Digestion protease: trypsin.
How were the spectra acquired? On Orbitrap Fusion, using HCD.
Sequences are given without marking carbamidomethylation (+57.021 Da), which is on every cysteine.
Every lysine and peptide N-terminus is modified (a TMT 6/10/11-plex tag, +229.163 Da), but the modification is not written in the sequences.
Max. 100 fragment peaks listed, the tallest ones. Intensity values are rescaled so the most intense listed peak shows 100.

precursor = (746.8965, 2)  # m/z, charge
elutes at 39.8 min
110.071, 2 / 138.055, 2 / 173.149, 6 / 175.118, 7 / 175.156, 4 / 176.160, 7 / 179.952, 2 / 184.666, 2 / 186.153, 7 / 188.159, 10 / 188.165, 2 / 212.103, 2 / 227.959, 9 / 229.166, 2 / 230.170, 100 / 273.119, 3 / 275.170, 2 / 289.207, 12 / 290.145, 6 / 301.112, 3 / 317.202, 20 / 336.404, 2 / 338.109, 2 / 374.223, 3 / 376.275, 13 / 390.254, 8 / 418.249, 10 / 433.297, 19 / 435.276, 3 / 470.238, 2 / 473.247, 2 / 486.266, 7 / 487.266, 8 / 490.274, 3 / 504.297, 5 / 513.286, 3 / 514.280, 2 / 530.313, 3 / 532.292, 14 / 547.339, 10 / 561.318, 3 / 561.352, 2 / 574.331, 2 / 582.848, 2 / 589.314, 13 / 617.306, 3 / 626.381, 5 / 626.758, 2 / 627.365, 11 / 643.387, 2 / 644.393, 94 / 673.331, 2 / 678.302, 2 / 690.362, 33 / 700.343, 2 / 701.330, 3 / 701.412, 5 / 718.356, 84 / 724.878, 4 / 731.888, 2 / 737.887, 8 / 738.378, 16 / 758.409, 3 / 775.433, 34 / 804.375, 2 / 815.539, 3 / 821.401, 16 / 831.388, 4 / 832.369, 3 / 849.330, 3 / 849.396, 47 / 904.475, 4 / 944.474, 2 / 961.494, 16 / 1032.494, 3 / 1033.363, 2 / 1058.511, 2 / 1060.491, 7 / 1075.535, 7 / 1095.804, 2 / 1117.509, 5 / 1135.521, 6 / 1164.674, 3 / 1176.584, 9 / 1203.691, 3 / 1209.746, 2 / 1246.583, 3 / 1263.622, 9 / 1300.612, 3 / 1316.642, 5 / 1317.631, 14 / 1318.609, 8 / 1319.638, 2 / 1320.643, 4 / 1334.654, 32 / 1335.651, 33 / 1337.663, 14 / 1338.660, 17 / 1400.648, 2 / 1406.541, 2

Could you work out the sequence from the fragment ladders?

A precursor at m/z 746.8965 with charge 2+ means a neutral mass of 1491.778 Da.

y ions, from the C-terminus, starting at water plus a proton (19.018):
y1 376.275: +357.257 = K(+229.16)
y2 433.297: +57.022 = G
y3 547.339: +114.042 = N
y4 644.393: +97.054 = P
y5 775.433: +131.040 = M
y6 904.475: +129.042 = E
y7 961.494: +57.019 = G
y8 1075.535: +114.041 = N
y9 1176.584: +101.049 = T
Step from the last y ion to MH+: 316.20 = S with the terminal +229.16

We read the b series from the N-terminus, starting from a proton (1.007):
b1 317.202: +316.195 = S with the terminal +229.16
b2 418.249: +101.047 = T
b3 532.292: +114.043 = N
b4 589.314: +57.022 = G
b5 718.356: +129.042 = E
b6 849.396: +131.040 = M
b8 1060.491: +211.095 = possibly N + P (order not shown)
b9 1117.509: +57.018 = G
Spacing between the final b ion and MH+ minus water: 357.27 = K(+229.16)

STNGEMPNGK matches; calculated mass 1491.776 Da.

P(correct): 99%
Peak assignments: PN internal 212.103 | whole tag 230.170 | TNG internal 273.119 | a1 289.207 | NGE internal 301.112 | b1 317.202 | y1 376.275 | a2 390.254 | b2 418.249 | y2 433.297 | a3 504.297 | b3-18 514.280 | y3-17 530.313 | b3 532.292 | y3 547.339 | a4 561.318 | b4 589.314 | y4-18 626.381 | y4-17 627.365 | y4 644.393 | a5 690.362 | b5-18 700.343 | b5-17 701.330 | b5 718.356 | prec-18^2 737.887 | prec-17^2 738.378 | y5-17 758.409 | y5 775.433 | a6 821.401 | b6-18 831.388 | b6-17 832.369 | b6 849.396 | y6 904.475 | y7-17 944.474 | y7 961.494 | a8 1032.494 | y8-17 1058.511 | b8 1060.491 | y8 1075.535 | b9 1117.509 | y9 1176.584